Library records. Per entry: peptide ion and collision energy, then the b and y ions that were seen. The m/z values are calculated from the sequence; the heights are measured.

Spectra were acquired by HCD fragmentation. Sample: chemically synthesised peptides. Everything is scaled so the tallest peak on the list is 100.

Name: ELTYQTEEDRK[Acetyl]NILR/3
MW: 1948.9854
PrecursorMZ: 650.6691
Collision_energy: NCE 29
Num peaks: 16
175.119 7 y1+
243.134 12 b2+
288.203 2 y2+
344.182 3 b3+
421.272 16 y6++
478.785 9 y7++
515.330 1 y4+
543.307 11 y8++
607.828 19 y9++
658.352 97 y10++
685.436 1 y5+
722.381 89 y11++
803.913 67 y12++
841.537 2 y6+
854.437 100 y13++
910.979 3 y14++

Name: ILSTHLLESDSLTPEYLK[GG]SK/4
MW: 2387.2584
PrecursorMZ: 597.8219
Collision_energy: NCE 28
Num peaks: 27
147.113 4 y1+
197.127 1 y4+++
227.175 14 b2+
234.145 5 y2+
454.266 2 b8++
476.283 13 y3+
489.766 100 y7++
540.290 13 y8++
552.314 4 b5+
555.295 8 b10++
589.367 14 y4+
598.812 21 b11++
655.354 3 b12++
665.398 5 b6+
705.877 9 b13++
721.371 2 y18+++
752.430 30 y5+
778.482 5 b7+
881.473 14 y6+
907.525 6 b8+
978.525 81 y7+
994.557 2 b9+
1079.573 8 y8+
1109.584 7 b10+
1196.616 17 b11+
1309.700 3 b12+
1410.747 2 b13+

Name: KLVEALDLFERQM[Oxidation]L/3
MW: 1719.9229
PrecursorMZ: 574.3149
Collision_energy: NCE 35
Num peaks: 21
132.102 12 y1+
242.186 7 b2+
279.137 7 y2+
327.713 2 b6++
341.255 17 b3+
407.196 1 y3+
420.208 7 y6++
470.297 12 b4+
541.334 47 b5+
563.297 26 y4+
654.419 24 b6+
657.874 12 b11++
692.340 72 y5+
721.904 16 b12++
769.445 100 b7+
795.421 5 b13++
839.408 59 y6+
882.529 29 b8+
952.492 6 y7+
1029.598 2 b9+
1067.519 6 y8+

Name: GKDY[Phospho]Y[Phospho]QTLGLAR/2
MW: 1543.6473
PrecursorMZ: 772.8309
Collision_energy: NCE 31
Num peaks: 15
175.119 60 y1+
186.124 36 b2+
246.156 28 y2+
301.151 19 b3+
359.240 10 y3+
416.262 100 y4+
529.346 32 y5+
544.180 12 b4+
630.393 42 y6+
758.452 18 y7+
787.210 10 b5+
1001.482 20 y8+
1129.400 13 b8+
1244.511 40 y9+
1359.538 65 y10+

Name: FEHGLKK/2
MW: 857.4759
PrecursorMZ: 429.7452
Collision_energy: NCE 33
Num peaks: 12
147.113 100 y1+
275.208 35 y2+
277.118 20 b2+
291.690 78 y5++
356.211 14 y6++
388.292 14 y3+
414.177 35 b3+
445.313 71 y4+
471.199 44 b4+
582.372 98 y5+
584.283 31 b5+
711.415 27 y6+

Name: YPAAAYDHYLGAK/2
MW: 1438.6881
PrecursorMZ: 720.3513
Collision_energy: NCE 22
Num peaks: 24
147.113 5 y1+
261.123 37 b2+
275.171 11 y3+
332.160 20 b3+
388.255 6 y4+
402.206 3 y7++
403.198 21 b4+
474.235 23 b5+
551.319 2 y5+
554.775 3 y10++
590.293 33 y11++
637.298 10 b6+
638.820 100 y12++
647.299 8 b12++
688.378 40 y6+
752.325 9 b7+
803.405 15 y7+
889.384 3 b8+
966.468 31 y8+
1037.505 34 y9+
1108.542 20 y10+
1165.531 8 b10+
1179.579 39 y11+
1293.590 7 b12+

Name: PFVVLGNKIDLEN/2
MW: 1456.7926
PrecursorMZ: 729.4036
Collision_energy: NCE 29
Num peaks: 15
133.061 12 y1+
245.128 100 b2+
262.103 8 y2+
344.197 91 b3+
443.265 45 b4+
556.349 16 b5+
607.343 6 y11++
663.377 7 b12++
902.458 41 y8+
1015.542 34 y9+
1083.620 9 b10+
1114.610 21 y10+
1196.704 14 b11+
1213.679 19 y11+
1325.746 7 b12+

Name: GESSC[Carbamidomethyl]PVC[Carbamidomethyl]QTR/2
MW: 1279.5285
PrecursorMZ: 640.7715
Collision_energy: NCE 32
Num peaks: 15
175.119 5 y1+
187.071 13 b2+
274.103 5 b3+
276.167 3 y2+
361.135 2 b4+
380.692 10 y6++
404.225 4 y3+
460.707 11 y7++
521.166 1 b5+
564.256 16 y4+
663.324 5 y5+
760.377 100 y6+
920.408 18 y7+
1007.440 9 y8+
1094.472 9 y9+

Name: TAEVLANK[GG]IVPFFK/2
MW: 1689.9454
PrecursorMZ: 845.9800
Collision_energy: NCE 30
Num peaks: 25
147.113 5 y1+
173.092 18 b2+
294.181 16 y2+
302.135 43 b3+
401.203 24 b4+
441.250 6 y3+
514.287 8 b5+
538.302 100 y4+
553.821 1 y8++
585.324 5 b6+
589.340 3 y9++
637.371 19 y5+
645.882 4 y10++
695.416 4 y11++
699.367 2 b7+
750.455 9 y6+
759.938 3 y12++
941.505 5 b8+
992.593 8 y7+
1054.589 4 b9+
1106.636 17 y8+
1153.658 9 b10+
1177.673 29 y9+
1290.757 18 y10+
1389.825 2 y11+

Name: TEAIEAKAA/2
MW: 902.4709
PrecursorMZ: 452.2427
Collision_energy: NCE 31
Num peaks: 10
161.092 8 y2+
231.098 100 b2+
289.187 27 y3+
302.135 35 b3+
360.224 27 y4+
489.267 31 y5+
602.351 18 y6+
673.388 27 y7+
802.430 14 y8+
814.430 6 b8+